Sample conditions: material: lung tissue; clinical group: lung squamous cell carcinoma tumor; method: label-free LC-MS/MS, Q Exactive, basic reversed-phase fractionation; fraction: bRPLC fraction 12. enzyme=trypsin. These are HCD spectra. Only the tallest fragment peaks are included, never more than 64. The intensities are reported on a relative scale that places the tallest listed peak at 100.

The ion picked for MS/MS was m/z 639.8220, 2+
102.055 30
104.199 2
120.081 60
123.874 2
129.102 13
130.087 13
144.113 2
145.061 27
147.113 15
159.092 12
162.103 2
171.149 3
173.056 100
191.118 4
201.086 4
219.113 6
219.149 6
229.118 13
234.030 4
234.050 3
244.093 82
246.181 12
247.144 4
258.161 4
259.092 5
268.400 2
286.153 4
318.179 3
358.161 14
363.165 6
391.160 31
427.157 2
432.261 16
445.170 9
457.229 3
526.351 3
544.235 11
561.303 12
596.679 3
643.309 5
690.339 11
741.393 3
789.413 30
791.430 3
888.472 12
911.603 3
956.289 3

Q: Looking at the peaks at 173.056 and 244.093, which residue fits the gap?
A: Measured gap 71.037 versus residue mass 71.037: a match to alanine (A).

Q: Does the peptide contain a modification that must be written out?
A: Yes. Reportable: carbamylation on the N-terminus.

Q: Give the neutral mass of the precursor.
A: 1277.629 Da, i.e. (m/z − 1.00728) × 2.

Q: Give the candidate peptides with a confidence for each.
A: (+43.01)-EAFVVEEWVK
Conf.: 99%

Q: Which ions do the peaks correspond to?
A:
173.056: b1
244.093: b2
120.081: imm F
391.160: b3
789.413: y6
102.055: imm E
145.061: a1
432.261: y3
147.113: y1
358.161: int VEE
129.102: y1-H2O
130.087: y1-NH3
229.118: int VE
561.303: y4
159.092: imm W
246.181: y2
544.235: int VEEW
690.339: y5
445.170: int EEW
363.165: a3
219.149: int FV-CO
219.113: int AF
259.092: int EE
247.144: int FV
191.118: int AF-CO
258.161: int WV-CO
286.153: int WV
457.229: int VVEE
318.179: int AFV